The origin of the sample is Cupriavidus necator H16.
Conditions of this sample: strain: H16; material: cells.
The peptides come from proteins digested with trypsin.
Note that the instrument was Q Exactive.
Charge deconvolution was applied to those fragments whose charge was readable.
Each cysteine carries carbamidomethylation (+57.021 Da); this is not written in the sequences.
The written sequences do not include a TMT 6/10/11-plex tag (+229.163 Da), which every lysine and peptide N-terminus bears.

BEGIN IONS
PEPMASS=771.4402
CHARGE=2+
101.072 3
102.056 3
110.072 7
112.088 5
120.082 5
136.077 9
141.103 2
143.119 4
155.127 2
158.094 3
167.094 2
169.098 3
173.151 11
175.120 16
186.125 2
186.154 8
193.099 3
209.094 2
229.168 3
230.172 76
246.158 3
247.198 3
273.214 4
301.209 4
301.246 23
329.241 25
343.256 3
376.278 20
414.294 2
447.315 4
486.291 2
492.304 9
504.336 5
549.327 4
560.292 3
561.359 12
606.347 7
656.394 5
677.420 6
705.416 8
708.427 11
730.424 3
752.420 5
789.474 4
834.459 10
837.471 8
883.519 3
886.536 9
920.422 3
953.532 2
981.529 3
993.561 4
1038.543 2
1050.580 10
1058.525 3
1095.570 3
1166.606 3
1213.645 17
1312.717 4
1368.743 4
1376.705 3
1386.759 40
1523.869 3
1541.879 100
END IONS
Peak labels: 376.278 y1+ +K; 447.315 y2+ +A; 504.336 y3+ +G; 561.359 y4+ +G; 708.427 y5+ +F; 837.471 y6+ +E; 993.561 y8+ +GV; 1050.580 y9+ +G; 1213.645 y10+ +Y; 329.241 b1+ +V; 492.304 b2+ +Y; 549.327 b3+ +G; 606.347 b4+ +G; 705.416 b5+ +V; 834.459 b6+ +E; 981.529 b7+ +F; 1038.543 b8+ +G; 1095.570 b9+ +G; 1166.606 b10+ +A; 301.246 a1+; 677.420 a5+; 953.532 a7+; 1541.879 precursor+; 102.056 Imm-E; 120.082 Imm-F; 136.077 Imm-Y; 230.172 tag ion
Match: VYGGVEFGGAK
Estimated confidence: 0.99
Mods: only the fixed ones; Formula: C66[13C]8H114N14[15N]2O19; Precursor mass error: +0.2 ppm; Intensity explained: 67%; Backbone bonds with an ion: 10 of 10; From protein: LysM peptidoglycan-binding domain-containing protein (H16_A3701, Q0K5G4); Protein positions: 304-314; Taxon: Cupriavidus necator; Observed mass: 1540.866 Da